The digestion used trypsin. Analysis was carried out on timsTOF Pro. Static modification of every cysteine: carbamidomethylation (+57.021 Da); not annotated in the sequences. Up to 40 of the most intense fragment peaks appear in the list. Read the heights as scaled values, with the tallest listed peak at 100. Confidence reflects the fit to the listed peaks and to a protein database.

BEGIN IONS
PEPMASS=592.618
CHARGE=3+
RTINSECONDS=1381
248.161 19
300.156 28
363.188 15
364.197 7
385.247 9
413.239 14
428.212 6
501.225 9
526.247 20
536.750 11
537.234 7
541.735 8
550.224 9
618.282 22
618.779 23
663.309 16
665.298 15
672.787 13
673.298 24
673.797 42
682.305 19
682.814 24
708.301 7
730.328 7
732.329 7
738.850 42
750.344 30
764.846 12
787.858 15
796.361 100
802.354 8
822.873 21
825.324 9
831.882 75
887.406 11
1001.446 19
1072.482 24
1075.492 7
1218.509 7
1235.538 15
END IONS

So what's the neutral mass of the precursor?
Using (m/z − 1.00728) × 3, the mass is 1774.832 Da.

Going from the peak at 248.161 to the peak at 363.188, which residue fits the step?
The difference is 115.027, which corresponds to aspartate (D), residue mass 115.027.

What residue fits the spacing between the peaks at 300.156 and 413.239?
Subtraction gives 113.083, which matches the residue mass of leucine or isoleucine (L/I) (113.084).

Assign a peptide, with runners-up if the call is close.
LADLQYANHSHYDTK
Confidence: 99%

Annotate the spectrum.
- y2 +TK, 248.161
- y3 +D, 363.188
- y4 +Y, 526.247
- y5 +H, 663.309
- y6 +S, 750.344
- y7 +H, 887.406
- y8 +N, 1001.446
- y8^2+, 501.225
- y9 +A, 1072.482
- y9^2+, 536.750
- y10 +Y, 1235.538
- y10^2+, 618.282
- y11^2+ +Q, 682.305
- y12^2+ +L, 738.850
- y13^2+ +D, 796.361
- y14^2+ +A, 831.882
- b3 +LAD, 300.156
- b4 +L, 413.239
- b13^2+, 764.846
- y6-H2O, 732.329
- y10-NH3, 1218.509
- y11-H2O^2+, 673.298
- y11-NH3^2+, 673.797
- y12-NH3^2+, 730.328
- y13-NH3^2+, 787.858
- y14-H2O^2+, 822.873
- a4, 385.247
- int ADLQ, 428.212
- y10^2+ iso1, 618.779

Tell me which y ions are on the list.
y2, y3, y4, y5, y6, y7, y8, y9, y10, y11, y12, y13 and y14.

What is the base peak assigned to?
Identity of m/z 796.361: y13^2+ - the last 13 residues (DLQYANHSHYDTK), charge 2+.

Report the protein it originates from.
Glycosyl hydrolase family 13 catalytic domain-containing protein (EDS130_LOCUS20956, A0A814QF94, Adineta ricciae), residues 494 to 508; the same sequence is also encoded elsewhere (other genes: 2).